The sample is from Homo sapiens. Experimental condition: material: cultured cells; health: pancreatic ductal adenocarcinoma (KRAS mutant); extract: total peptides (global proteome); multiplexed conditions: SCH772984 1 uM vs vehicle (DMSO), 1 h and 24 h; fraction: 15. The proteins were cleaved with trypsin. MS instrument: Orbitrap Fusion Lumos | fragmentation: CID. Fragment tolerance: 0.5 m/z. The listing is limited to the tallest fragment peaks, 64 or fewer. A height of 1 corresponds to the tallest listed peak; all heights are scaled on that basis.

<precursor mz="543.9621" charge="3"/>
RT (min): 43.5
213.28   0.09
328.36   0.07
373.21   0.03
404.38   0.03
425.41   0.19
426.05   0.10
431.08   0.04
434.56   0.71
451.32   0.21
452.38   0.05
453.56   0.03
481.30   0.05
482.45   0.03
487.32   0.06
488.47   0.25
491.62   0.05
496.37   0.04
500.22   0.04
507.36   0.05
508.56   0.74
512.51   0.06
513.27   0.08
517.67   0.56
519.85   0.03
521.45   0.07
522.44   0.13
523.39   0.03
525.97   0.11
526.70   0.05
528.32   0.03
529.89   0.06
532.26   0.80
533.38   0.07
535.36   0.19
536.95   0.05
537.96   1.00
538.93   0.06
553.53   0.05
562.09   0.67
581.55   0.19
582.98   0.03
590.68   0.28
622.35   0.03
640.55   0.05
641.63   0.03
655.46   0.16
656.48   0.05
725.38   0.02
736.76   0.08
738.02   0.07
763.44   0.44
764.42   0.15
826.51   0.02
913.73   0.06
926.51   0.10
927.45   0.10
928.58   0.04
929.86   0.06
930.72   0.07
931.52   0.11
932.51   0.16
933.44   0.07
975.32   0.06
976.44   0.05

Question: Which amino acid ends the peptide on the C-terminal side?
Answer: The residue is lysine (K).

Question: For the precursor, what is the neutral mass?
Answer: The calculation (m/z − 1.00728) × 3 returns 1628.864 Da.

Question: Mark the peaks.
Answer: 451.32 = y1, 508.56 = y2, 655.46 = y3, 434.56 = y5++, 763.44 = b5, 488.47 = b7++, 562.09 = b8++, 590.68 = b9++, 425.41 = y5-H2O++, 525.97 = y7-H2O++, 581.55 = b9-H2O++, 537.96 = prec-H2O+++, 452.38 = y1 iso1, 656.48 = y3 iso1, 764.42 = b5 iso1

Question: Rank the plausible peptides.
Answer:
1) (+304.21)-GEASNPDFGK(+304.21) (confidence 98%)

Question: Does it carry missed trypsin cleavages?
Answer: None present.

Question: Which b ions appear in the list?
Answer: b5, b7, b8 and b9.

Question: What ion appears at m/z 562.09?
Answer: Identity of m/z 562.09: b8++ - the first 8 residues (GEASNPDF), charge 2+.